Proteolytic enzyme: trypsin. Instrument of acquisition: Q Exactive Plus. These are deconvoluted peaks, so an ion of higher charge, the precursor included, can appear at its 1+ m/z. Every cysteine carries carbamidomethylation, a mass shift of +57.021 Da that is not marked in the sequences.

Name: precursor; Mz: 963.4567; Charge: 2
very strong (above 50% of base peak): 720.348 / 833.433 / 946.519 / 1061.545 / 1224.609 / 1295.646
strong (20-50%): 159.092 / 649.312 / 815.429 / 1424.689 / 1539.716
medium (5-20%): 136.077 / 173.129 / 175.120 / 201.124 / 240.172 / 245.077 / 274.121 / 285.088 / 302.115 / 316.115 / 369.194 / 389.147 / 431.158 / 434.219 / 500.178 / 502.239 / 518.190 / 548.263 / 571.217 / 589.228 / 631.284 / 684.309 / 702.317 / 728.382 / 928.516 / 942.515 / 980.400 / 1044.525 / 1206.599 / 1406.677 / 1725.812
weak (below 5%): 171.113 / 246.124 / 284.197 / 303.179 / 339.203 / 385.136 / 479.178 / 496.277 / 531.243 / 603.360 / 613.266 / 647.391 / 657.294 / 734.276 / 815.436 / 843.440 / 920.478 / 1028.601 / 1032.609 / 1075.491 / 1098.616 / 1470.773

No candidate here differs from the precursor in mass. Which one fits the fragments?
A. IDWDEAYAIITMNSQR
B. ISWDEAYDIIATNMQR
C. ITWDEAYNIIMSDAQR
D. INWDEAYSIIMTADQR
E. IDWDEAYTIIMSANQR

B, sequence ISWDEAYDIIATNMQR.

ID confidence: 0.99
Matched peaks:
y10	1224.609
y6	720.348
y9	1061.545
y7	833.433
y11	1295.646
y8	946.519
imm. W	159.092
y13	1539.716
y12	1424.689
y7-H2O	815.429
y5	649.312
y8-H2O	928.516
int. DEA	316.115
y4	548.263
int. SWD	389.147
y1	175.120
int. WD	302.115
b6	702.317
int. SW	274.121
b2	201.124
int. DE	245.077
imm. Y	136.077
int. WDE	431.158
int. SWDE	518.190
y3	434.219
a2	173.129
b8	980.400
y12-H2O	1406.677
y9-NH3	1044.525
b3-H2O	369.194
y14	1725.812
y2	303.179
int. SW-CO	246.124
int. DEAY	479.178
b5-H2O	613.266